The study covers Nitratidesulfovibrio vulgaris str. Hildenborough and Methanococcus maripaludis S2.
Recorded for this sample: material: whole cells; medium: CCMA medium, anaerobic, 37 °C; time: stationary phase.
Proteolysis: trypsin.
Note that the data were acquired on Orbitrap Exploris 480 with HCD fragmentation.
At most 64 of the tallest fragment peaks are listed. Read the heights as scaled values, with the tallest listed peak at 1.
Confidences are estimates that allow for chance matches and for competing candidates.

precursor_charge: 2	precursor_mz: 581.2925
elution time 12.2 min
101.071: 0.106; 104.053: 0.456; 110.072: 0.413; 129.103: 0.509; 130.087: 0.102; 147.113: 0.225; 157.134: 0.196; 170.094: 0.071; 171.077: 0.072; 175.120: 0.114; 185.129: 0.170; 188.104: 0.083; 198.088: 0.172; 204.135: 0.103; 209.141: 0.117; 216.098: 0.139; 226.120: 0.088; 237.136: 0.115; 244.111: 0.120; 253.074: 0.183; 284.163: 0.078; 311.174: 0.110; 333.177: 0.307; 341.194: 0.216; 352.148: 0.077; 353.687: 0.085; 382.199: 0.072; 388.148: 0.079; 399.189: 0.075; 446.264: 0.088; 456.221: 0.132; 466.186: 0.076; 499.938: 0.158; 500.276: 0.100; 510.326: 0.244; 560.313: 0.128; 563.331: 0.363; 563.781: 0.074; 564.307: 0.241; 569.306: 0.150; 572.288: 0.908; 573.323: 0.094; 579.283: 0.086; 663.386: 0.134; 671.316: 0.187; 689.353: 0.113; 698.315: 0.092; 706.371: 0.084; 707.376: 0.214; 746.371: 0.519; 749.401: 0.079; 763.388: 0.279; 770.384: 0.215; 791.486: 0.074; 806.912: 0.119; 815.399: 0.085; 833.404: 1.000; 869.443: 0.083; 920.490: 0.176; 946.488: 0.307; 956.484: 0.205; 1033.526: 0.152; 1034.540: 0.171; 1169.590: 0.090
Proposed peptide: QSISGENIGEK
Match probability: 0.99
Alternatives: none found
Formula: C47H80N14O20; Error: +2.7 ppm; Explained intensity: 45%; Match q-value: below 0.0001; From protein: Polyferredoxin (ehaP, Q6LX89); Position in protein: 379-389; Species: Methanococcus maripaludis; Neutral mass: 1160.570 Da
Marked peaks: a1 at 101.071 | y1-H2O at 129.103 | y1-NH3 at 130.087 | y1 at 147.113 | a2 at 188.104 | b2-H2O at 198.088 | b2 at 216.098 | b3-H2O at 311.174 | y3 at 333.177 | internal-SGEN at 388.148 | b4-NH3 at 399.189 | y4 at 446.264 | y5 at 560.313 | parent-H2O++ at 572.288 | y6 at 689.353 | b7-H2O at 698.315 | y7 at 746.371 | y8-H2O at 815.399 | y8 at 833.404 | y9 at 946.488 | y10 at 1033.526